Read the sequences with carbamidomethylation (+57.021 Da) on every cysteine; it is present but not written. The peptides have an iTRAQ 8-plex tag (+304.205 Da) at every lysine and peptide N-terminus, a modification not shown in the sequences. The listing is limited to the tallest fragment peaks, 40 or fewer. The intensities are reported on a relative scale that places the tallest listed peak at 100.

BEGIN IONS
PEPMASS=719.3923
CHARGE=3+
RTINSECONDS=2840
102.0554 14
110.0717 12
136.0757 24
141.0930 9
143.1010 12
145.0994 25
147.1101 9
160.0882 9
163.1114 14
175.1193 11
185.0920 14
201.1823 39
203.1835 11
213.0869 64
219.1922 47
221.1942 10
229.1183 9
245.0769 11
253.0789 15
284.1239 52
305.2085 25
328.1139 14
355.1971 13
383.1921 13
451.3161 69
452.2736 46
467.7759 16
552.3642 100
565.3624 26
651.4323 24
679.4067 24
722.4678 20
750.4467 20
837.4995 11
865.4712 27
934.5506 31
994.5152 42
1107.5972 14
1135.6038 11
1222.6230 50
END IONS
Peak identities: 451.3161 -> y1 | 552.3642 -> y2 | 651.4323 -> y3 | 722.4678 -> y4 | 837.4995 -> y5 | 934.5506 -> y6 | 467.7759 -> y6++ | 452.2736 -> b1 | 565.3624 -> b2 | 679.4067 -> b3 | 750.4467 -> b4 | 865.4712 -> b5 | 994.5152 -> b6 | 1107.5972 -> b7 | 1222.6230 -> b8 | 185.0920 -> internal-DP-CO | 213.0869 -> internal-DP | 229.1183 -> internal-LD | 245.0769 -> internal-DE | 284.1239 -> internal-PDA | 328.1139 -> internal-DPD | 383.1921 -> internal-PDAV | 102.0554 -> imm(E)
What it could be:
* FLNADELDPDAVTK (0.99)
Modifications: only the fixed ones; Precursor mass error: -3.3 ppm; Cleavages seen: 13 of 13; Protein's organism: Penaeus vannamei; Residues the ladder does not order: none

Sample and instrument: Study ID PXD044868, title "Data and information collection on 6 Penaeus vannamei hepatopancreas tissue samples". Origin (species): Penaeus vannamei. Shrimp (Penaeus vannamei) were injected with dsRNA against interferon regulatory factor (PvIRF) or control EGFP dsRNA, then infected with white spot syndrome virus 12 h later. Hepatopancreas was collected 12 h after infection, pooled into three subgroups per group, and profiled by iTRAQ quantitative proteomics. The sample: material: hepatopancreas; treatment: white spot syndrome virus infection; time: 12 h post infection. The protease used was trypsin. Note that the instrument was Q Exactive HF.